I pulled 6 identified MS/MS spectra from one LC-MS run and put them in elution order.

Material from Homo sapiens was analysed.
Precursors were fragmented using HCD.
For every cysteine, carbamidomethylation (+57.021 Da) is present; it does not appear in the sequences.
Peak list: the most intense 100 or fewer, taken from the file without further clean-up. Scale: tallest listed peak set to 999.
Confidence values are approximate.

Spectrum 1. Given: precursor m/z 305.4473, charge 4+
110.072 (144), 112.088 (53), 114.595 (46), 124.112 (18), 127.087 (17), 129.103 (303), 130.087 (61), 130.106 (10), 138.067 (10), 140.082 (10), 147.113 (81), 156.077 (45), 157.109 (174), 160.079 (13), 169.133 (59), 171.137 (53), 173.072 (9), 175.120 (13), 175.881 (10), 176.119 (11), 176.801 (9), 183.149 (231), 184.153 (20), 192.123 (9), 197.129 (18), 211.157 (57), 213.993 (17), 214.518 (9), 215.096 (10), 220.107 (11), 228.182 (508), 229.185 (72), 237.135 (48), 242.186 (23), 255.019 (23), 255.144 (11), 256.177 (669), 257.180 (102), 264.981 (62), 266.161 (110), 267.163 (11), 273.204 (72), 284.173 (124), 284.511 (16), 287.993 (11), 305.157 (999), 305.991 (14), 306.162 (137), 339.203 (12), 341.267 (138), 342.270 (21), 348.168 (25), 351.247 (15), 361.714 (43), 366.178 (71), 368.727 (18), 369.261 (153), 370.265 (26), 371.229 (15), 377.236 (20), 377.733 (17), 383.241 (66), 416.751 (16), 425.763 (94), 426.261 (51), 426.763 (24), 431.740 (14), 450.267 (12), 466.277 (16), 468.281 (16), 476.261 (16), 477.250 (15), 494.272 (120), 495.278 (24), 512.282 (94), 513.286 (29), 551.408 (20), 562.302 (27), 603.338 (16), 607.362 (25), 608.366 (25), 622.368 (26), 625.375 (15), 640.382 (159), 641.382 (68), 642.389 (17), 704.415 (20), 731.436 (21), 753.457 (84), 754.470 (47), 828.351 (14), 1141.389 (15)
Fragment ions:
147.113	y1 +K
284.173	y2 +H
383.241	y3 +V
192.123	y3++
512.282	y4 +E
640.382	y5 +K
753.457	y6 +L
377.236	y6++
425.763	y7++ +P
256.177	b2 +RV
369.261	b3 +I
129.103	y1-H2O
130.087	y1-NH3
266.161	y2-H2O
494.272	y4-H2O
622.368	y5-H2O
368.727	y6-NH3++
416.751	y7-H2O++
351.247	b3-H2O
228.182	a2
341.267	a3
237.135	internal VH
242.186	internal LK
348.168	internal EVH-H2O
366.178	internal EVH
371.229	internal LKE
468.281	internal PLKE
704.415	internal PLKEVH
110.072	immonium H
112.088	immonium R-NH3
130.106	y1-H2O M+1
229.185	a2 M+1
257.180	b2 M+1
267.163	y2-H2O M+1
342.270	a3 M+1
370.265	b3 M+1
426.261	y7++ M+1
426.763	y7++ M+2
495.278	y4-H2O M+1
513.286	y4 M+1
641.382	y5 M+1
642.389	y5 M+2
Matches: {"RVIPLKEVHK": "99%"}
Chemical formula: C56H99N17O13
Error: -0.6 ppm
Intensity explained: 59%
Neutral mass: 1217.760 Da

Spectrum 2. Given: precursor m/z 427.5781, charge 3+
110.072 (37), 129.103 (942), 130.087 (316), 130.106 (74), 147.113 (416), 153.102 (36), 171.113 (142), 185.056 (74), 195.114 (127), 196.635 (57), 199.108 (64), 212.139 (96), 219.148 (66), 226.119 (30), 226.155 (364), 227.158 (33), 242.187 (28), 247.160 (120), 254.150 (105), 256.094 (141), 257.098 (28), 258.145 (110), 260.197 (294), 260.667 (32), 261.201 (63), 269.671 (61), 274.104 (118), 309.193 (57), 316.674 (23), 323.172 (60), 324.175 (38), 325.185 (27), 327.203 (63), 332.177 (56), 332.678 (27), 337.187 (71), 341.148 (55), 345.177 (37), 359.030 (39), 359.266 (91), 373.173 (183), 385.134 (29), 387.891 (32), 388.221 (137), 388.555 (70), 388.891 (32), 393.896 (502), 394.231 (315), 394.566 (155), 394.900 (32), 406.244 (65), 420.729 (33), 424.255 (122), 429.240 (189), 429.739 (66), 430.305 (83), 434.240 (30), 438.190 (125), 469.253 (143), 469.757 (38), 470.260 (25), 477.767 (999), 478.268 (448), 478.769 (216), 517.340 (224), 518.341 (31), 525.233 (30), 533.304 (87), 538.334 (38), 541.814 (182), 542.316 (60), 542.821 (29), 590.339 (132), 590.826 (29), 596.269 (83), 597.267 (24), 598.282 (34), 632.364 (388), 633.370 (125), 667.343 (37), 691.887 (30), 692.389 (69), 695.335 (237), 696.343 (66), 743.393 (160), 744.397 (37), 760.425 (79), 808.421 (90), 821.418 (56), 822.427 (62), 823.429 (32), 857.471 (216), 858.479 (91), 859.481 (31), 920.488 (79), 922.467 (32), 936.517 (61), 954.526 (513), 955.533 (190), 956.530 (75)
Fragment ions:
147.113	y1 +K
260.197	y2 +I
359.266	y3 +V
430.305	y4 +A
517.340	y5 +S
632.364	y6 +D
760.425	y7 +Q
857.471	y8 +P
429.240	y8++
954.526	y9 +P
477.767	y9++
541.814	y10++ +K
590.339	y11++ +P
393.896	y11+++
199.108	b2 +TP
327.203	b3 +K
424.255	b4 +P
325.185	b6++ +PQ
922.467	b9 +DSA
129.103	y1-H2O
130.087	y1-NH3
242.187	y2-H2O
743.393	y7-NH3
420.729	y8-NH3++
936.517	y9-H2O
469.253	y9-NH3++
533.304	y10-NH3++
309.193	b3-H2O
406.244	b4-H2O
316.674	b6-NH3++
171.113	a2
195.114	internal PP
226.119	internal PQ
226.155	internal PK
256.094	internal DSA-H2O
258.145	internal SAV
274.104	internal DSA
323.172	internal PPQ
341.148	internal PQD
373.173	internal DSAV
525.233	internal PPQDS
596.269	internal PPQDSA
598.282	internal PQDSAV
130.106	y1-H2O M+1
227.158	internal PK M+1
257.098	internal DSA-H2O M+1
261.201	y2 M+1
394.231	y11+++ M+1
394.566	y11+++ M+2
394.900	y11+++ M+3
429.739	y8++ M+1
469.757	y9-NH3++ M+1
470.260	y9-NH3++ M+2
478.268	y9++ M+1
478.769	y9++ M+2
518.341	y5 M+1
542.316	y10++ M+1
542.821	y10++ M+2
597.267	internal PPQDSA M+1
633.370	y6 M+1
744.397	y7-NH3 M+1
858.479	y8 M+1
859.481	y8 M+2
955.533	y9 M+1
956.530	y9 M+2
Matches: {"TPKPPQDSAVIK": "99%"}
Chemical formula: C57H97N15O18
Error: -0.9 ppm
Intensity explained: 82%
Neutral mass: 1279.712 Da

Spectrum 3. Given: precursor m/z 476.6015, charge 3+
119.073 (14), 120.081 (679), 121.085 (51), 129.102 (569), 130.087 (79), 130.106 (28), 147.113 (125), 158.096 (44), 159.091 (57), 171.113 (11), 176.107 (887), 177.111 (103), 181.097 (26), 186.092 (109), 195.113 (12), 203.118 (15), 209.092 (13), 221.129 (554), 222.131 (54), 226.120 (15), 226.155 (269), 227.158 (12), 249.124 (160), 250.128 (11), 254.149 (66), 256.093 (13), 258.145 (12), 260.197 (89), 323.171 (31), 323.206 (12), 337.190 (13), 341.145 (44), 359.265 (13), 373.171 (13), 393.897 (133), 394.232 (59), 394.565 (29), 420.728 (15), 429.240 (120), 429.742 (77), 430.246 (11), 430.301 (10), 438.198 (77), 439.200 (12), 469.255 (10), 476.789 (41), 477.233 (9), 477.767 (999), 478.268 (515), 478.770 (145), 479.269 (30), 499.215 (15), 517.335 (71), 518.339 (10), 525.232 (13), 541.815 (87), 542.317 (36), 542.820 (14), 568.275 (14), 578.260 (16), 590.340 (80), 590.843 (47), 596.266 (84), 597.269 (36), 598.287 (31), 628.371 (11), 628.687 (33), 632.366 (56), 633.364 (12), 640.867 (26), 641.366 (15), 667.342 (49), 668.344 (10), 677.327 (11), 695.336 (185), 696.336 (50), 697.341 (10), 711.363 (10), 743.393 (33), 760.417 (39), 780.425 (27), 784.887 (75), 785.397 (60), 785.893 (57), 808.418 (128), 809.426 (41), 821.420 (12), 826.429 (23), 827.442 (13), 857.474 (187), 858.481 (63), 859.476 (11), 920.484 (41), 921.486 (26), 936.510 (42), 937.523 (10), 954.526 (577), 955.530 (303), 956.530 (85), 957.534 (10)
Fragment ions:
147.113	y1 +K
260.197	y2 +I
359.265	y3 +V
430.301	y4 +A
517.335	y5 +S
632.366	y6 +D
760.417	y7 +Q
857.474	y8 +P
429.240	y8++
954.526	y9 +P
541.815	y10++ +K
590.340	y11++ +P
393.897	y11+++
640.867	y12++ +T
249.124	b2 +FT
129.102	y1-H2O
130.087	y1-NH3
743.393	y7-NH3
420.728	y8-NH3++
936.510	y9-H2O
469.255	y9-NH3++
221.129	a2
171.113	internal AV
195.113	internal PP
226.120	internal PQ
226.155	internal PK
258.145	internal SAV
323.171	internal PPQ
323.206	internal PKP
341.145	internal PQD
373.171	internal DSAV
438.198	internal PPQD
499.215	internal PQDSA
525.232	internal PPQDS
596.266	internal PPQDSA
598.287	internal PQDSAV
120.081	immonium F
121.085	immonium F M+1
130.106	y1-H2O M+1
222.131	a2 M+1
227.158	internal PK M+1
250.128	b2 M+1
394.232	y11+++ M+1
394.565	y11+++ M+2
429.742	y8++ M+1
430.246	y8++ M+2
439.200	internal PPQD M+1
518.339	y5 M+1
542.317	y10++ M+1
542.820	y10++ M+2
590.843	y11++ M+1
597.269	internal PPQDSA M+1
633.364	y6 M+1
641.366	y12++ M+1
858.481	y8 M+1
955.530	y9 M+1
956.530	y9 M+2
957.534	y9 M+3
Matches: {"FTPKPPQDSAVIK": "99%"}
Chemical formula: C66H106N16O19
Error: +0.5 ppm
Intensity explained: 57%
Neutral mass: 1426.783 Da

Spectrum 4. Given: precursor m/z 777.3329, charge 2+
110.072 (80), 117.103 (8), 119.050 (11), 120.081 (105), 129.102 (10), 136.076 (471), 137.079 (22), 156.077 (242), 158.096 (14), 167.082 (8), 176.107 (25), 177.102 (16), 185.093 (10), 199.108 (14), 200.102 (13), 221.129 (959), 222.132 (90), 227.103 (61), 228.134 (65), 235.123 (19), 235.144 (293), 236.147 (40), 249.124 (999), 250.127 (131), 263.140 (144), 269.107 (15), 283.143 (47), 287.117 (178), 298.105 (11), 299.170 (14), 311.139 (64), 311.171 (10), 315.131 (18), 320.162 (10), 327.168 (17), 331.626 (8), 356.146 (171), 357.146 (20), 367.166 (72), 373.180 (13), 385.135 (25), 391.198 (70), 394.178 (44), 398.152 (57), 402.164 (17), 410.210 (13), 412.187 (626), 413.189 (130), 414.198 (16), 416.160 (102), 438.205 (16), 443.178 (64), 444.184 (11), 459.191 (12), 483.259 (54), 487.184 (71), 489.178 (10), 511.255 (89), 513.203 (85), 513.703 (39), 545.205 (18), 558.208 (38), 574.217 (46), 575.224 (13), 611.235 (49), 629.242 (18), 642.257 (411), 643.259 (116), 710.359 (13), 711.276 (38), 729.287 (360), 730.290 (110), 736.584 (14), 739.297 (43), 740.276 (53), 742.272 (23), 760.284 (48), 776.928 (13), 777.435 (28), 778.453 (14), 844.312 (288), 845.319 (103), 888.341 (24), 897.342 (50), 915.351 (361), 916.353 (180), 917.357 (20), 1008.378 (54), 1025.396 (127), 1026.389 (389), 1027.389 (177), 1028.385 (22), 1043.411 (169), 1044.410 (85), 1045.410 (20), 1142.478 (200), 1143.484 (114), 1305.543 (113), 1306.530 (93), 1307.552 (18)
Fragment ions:
156.077	y1 +H
287.117	y2 +M
416.160	y3 +E
545.205	y4 +E
642.257	y5 +P
729.287	y6 +S
844.312	y7 +D
915.351	y8 +A
1043.411	y9 +Q
1142.478	y10 +V
1305.543	y11 +Y
249.124	b2 +TF
412.187	b3 +Y
511.255	b4 +V
269.107	y2-H2O
398.152	y3-H2O
711.276	y6-H2O
356.146	y6-H2O++
897.342	y8-H2O
1025.396	y9-H2O
1026.389	y9-NH3
513.203	y9-H2O++
394.178	b3-H2O
221.129	a2
483.259	a4
167.082	internal SP-H2O
185.093	internal SP
199.108	internal PE-CO
200.102	internal QA
227.103	internal PE
228.134	internal VQ
235.144	internal YV-CO
263.140	internal YV
283.143	internal FY-CO
299.170	internal VQA
311.139	internal FY
315.131	internal QAD
391.198	internal YVQ
402.164	internal QADS
410.210	internal FYV
414.198	internal VQAD
443.178	internal SPEE
487.184	internal PEEM
110.072	immonium H
120.081	immonium F
136.076	immonium Y
137.079	immonium Y M+1
222.132	a2 M+1
236.147	internal YV-CO M+1
250.127	b2 M+1
413.189	b3 M+1
444.184	internal SPEE M+1
513.703	y9-H2O++ M+1
643.259	y5 M+1
730.290	y6 M+1
845.319	y7 M+1
916.353	y8 M+1
917.357	y8 M+2
1027.389	y9-NH3 M+1
1028.385	y9-NH3 M+2
1044.410	y9 M+1
1045.410	y9 M+2
1143.484	y10 M+1
Matches: {"TFYVQADSPEEMH": "99%"}
Chemical formula: C68H96N16O24S
Error: +0.5 ppm
Intensity explained: 91%
Neutral mass: 1552.651 Da

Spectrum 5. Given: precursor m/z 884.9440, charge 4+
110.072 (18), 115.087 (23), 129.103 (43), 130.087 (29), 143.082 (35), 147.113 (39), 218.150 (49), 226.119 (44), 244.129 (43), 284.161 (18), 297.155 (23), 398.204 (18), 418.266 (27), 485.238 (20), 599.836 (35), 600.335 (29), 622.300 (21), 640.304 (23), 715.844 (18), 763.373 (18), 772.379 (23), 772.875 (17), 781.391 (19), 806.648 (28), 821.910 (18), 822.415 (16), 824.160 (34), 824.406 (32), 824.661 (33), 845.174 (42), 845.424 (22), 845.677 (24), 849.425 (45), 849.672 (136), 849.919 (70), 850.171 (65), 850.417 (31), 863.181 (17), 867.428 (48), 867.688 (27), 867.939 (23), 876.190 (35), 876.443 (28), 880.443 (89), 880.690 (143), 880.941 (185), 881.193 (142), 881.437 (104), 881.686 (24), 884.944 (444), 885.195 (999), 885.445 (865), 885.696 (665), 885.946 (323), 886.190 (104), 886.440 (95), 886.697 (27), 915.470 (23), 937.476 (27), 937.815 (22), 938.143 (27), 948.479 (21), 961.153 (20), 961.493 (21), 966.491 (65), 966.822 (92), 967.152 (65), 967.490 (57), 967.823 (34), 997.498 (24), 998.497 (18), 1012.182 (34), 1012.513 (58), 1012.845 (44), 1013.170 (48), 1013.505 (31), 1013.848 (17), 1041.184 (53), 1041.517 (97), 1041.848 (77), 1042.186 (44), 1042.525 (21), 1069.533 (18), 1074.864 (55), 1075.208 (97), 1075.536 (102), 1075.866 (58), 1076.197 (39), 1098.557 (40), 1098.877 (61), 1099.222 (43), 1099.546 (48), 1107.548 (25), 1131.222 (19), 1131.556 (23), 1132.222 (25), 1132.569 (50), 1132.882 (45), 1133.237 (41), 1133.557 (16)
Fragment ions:
147.113	y1 +K
218.150	y2 +A
418.266	y4 +SL
599.836	y10++
997.498	y17++
937.476	y25+++
966.491	y26+++ +S
1012.182	y27+++ +H
1041.184	y28+++ +S
1074.864	y29+++ +T
1098.557	y30+++ +A
824.160	y30++++
1132.222	y31+++ +T
849.425	y31++++
143.082	b2 +AA
244.129	b3 +T
640.304	b7
715.844	b15++
772.379	b16++ +L
821.910	b17++ +V
129.103	y1-H2O
130.087	y1-NH3
845.424	y14-NH3++
226.119	b3-H2O
297.155	b4-H2O
398.204	b5-H2O
485.238	b6-H2O
622.300	b7-H2O
763.373	b16-H2O++
115.087	a2
880.443	parent-H2O++++
880.690	parent-NH3++++
884.944	parent++++
110.072	immonium H
600.335	y10++ M+1
772.875	b16++ M+1
822.415	b17++ M+1
824.406	y30++++ M+1
824.661	y30++++ M+2
849.672	y31++++ M+1
849.919	y31++++ M+2
850.171	y31++++ M+3
880.941	parent-NH3++++ M+1
881.193	parent-NH3++++ M+2
881.437	parent-NH3++++ M+3
885.195	parent++++ M+1
885.445	parent++++ M+2
885.696	parent++++ M+3
937.815	y25+++ M+1
938.143	y25+++ M+2
966.822	y26+++ M+1
967.152	y26+++ M+2
967.490	y26+++ M+3
1012.513	y27+++ M+1
1012.845	y27+++ M+2
1013.170	y27+++ M+3
1041.517	y28+++ M+1
1041.848	y28+++ M+2
1042.186	y28+++ M+3
Matches: {"AATATSHSTASRSNSLVSTFTMEKRGFYESLAK": "99%"}
Chemical formula: C151H242N44O52S
Error: +2.9 ppm
Intensity explained: 76%
Neutral mass: 3535.747 Da

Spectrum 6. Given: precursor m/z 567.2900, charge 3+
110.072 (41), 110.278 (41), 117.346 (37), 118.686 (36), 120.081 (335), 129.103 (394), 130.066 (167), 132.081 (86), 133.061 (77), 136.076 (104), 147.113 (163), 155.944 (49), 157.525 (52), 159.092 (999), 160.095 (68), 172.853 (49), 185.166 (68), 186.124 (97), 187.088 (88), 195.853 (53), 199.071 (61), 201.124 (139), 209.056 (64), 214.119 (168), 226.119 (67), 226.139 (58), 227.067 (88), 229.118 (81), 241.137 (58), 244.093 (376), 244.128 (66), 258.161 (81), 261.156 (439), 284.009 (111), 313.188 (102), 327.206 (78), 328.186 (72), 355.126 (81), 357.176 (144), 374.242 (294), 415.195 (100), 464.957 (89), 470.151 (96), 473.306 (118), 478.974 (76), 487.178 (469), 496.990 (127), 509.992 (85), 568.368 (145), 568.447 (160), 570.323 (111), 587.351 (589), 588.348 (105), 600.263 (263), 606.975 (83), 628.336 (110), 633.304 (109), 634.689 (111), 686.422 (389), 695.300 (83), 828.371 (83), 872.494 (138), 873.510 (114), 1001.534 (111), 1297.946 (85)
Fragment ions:
147.113	y1 +K
261.156	y2 +N
374.242	y3 +L
473.306	y4 +V
587.351	y5 +N
686.422	y6 +V
872.494	y7 +W
1001.534	y8 +E
244.093	b2 +DQ
487.178	b4 +QD
600.263	b5 +L
828.371	b7 +VE
129.103	y1-H2O
244.128	y2-NH3
570.323	y5-NH3
227.067	b2-NH3
355.126	b3-NH3
470.151	b4-NH3
186.124	internal VN-CO
201.124	internal DL-CO
214.119	internal VN
229.118	internal DL
313.188	internal VNV
328.186	internal DLV
357.176	internal QDL
415.195	internal VEW
159.092	immonium W
160.095	immonium W M+1
Matches: {"DQQDLVEWVNVLNK": "90%"}
Chemical formula: C75H118N20O25
Error: -5.6 ppm
Intensity explained: 65%
Neutral mass: 1698.848 Da